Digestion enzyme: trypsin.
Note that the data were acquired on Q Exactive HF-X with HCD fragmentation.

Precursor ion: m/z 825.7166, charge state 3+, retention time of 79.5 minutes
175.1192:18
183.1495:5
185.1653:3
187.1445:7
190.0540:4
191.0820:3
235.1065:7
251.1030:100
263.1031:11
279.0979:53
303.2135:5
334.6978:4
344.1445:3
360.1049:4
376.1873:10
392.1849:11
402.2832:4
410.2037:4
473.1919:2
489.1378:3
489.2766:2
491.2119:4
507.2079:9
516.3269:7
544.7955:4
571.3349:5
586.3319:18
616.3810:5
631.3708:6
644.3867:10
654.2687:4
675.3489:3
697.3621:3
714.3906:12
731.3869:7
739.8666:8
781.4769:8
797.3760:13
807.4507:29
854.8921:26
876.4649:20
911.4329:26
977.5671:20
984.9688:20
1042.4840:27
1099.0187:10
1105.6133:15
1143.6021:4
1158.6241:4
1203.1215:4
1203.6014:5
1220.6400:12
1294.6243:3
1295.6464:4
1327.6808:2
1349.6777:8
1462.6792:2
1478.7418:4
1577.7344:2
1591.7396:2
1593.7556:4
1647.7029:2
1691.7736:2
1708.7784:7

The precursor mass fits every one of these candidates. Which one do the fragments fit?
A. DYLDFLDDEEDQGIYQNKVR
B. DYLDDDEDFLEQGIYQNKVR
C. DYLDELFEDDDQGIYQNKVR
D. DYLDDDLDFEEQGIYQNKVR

A (DYLDFLDDEEDQGIYQNKVR).

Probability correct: 99%
Peaks accounted for: y1 = 175.1192, DF-CO internal = 235.1065, a2 = 251.1030, DF internal = 263.1031, b2 = 279.0979, LDD internal = 344.1445, DDE internal = 360.1049, LDF internal = 376.1873, b3 = 392.1849, y3 = 402.2832, LDDE internal = 473.1919, y8++ = 489.2766, DFLD internal = 491.2119, b4 = 507.2079, y4 = 516.3269, y9-NH3++ = 544.7955, y5 = 644.3867, b5 = 654.2687, y11++ = 675.3489, y12++ = 739.8666, y13++ = 797.3760, y6 = 807.4507, y14++ = 854.8921, y15++ = 911.4329, y8 = 977.5671, y16++ = 984.9688, y17++ = 1042.4840, y18++ = 1099.0187, y9 = 1105.6133, y10-NH3 = 1203.6014, y10 = 1220.6400, y11 = 1349.6777, y12 = 1478.7418, y13 = 1593.7556, y14-NH3 = 1691.7736, y14 = 1708.7784